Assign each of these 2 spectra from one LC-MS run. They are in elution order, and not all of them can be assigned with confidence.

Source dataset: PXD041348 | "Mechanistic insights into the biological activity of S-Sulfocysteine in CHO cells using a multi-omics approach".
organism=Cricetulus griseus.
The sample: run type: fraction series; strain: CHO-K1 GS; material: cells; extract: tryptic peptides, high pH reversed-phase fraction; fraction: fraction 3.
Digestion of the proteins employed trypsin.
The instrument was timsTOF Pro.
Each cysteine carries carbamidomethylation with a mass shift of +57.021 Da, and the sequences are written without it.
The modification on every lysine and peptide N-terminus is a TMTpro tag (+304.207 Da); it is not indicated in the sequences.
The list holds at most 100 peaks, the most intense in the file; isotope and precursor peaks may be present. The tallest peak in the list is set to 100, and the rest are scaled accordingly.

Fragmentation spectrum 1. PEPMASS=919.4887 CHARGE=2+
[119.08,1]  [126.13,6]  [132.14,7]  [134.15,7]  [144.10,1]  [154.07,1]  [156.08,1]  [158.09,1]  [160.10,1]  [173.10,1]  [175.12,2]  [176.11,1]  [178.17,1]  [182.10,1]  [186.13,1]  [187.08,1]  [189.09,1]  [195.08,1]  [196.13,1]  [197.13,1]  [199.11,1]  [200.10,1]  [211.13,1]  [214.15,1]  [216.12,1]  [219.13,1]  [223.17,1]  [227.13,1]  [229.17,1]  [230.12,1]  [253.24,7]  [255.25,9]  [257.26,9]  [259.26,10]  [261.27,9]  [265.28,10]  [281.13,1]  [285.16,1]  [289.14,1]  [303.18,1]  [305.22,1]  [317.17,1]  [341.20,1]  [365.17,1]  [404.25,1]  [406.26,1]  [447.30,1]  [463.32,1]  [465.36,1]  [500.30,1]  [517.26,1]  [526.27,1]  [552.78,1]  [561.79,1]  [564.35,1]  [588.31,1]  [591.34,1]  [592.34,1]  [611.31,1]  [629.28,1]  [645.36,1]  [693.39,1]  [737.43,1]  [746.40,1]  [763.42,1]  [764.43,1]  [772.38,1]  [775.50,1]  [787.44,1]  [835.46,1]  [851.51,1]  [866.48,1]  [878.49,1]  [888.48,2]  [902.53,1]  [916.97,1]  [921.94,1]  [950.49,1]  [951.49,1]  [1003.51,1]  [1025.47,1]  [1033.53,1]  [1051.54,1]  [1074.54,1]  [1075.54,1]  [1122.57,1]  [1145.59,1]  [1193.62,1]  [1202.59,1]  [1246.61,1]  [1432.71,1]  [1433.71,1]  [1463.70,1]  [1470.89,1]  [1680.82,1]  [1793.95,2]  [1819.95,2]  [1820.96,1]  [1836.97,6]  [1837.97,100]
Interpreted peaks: 126.13: tag reporter | 132.14: tag reporter | 134.15: tag reporter | 158.09: y1-NH3 | 175.12: y1 | 303.18: y2 | 406.26: b1 | 564.35: a2 | 592.34: b2 | 645.36: y5 | 693.39: b3 | 746.40: b4-H2O | 764.43: b4 | 787.44: y7 | 835.46: b5 | 888.48: y8 | 950.49: b6 | 951.49: b6 13C | 1003.51: y9 | 1033.53: b7-H2O | 1051.54: b7 | 1074.54: y10 | 1075.54: y10 13C | 1122.57: b8 | 1145.59: y11 | 1193.62: b9 | 1432.71: y13 | 1433.71: y13 13C | 1837.97: p
Interpretation: TWTAADTAAQITQR
Probability correct: 60%
Runners-up: something unlisted (prob. 40%)

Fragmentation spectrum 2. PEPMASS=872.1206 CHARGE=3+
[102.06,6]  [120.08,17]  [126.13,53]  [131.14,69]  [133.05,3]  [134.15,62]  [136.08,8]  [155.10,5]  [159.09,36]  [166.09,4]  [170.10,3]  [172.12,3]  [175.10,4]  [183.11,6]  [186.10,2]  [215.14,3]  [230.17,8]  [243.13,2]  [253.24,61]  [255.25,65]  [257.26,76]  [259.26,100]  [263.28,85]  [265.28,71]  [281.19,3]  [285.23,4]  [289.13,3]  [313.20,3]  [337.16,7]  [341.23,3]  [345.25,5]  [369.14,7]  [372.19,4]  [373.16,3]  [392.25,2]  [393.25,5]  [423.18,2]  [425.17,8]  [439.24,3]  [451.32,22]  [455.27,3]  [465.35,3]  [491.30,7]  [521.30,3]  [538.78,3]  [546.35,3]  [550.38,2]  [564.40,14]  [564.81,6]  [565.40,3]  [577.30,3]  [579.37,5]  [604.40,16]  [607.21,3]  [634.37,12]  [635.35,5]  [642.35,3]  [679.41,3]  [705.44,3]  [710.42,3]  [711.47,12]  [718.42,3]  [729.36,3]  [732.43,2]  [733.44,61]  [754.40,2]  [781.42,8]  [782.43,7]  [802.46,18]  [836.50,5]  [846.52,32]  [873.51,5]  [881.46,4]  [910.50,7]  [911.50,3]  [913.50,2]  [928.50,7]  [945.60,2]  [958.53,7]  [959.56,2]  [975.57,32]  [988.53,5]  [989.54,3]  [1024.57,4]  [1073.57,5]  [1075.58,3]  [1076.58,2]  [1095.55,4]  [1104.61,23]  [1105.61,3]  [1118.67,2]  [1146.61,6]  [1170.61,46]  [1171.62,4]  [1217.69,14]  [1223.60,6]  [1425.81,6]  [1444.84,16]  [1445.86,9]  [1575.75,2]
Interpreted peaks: 102.06: imm. E | 126.13: tag reporter | 131.14: tag reporter | 134.15: tag reporter | 159.09: imm. W | 451.32: y1 | 521.30: b2 | 579.37: y2 | 634.37: b3 | 710.42: y3 | 802.46: b5 | 910.50: y5 | 911.50: y5 13C | 988.53: b6 | 989.54: b6 13C | 1075.58: b7 | 1076.58: b7 13C | 1146.61: b8
Interpretation: TDLPAWSAAMDAGLEAMQK
Probability correct: 90%
Runners-up: none found
Chemical formula: C102[13C]14H186N24[15N]4O35S2
Calculated monoisotopic mass: 2613.3428 Da
Order not shown by the fragments: T1-D2, P4-A5, A9-L14, E15-A16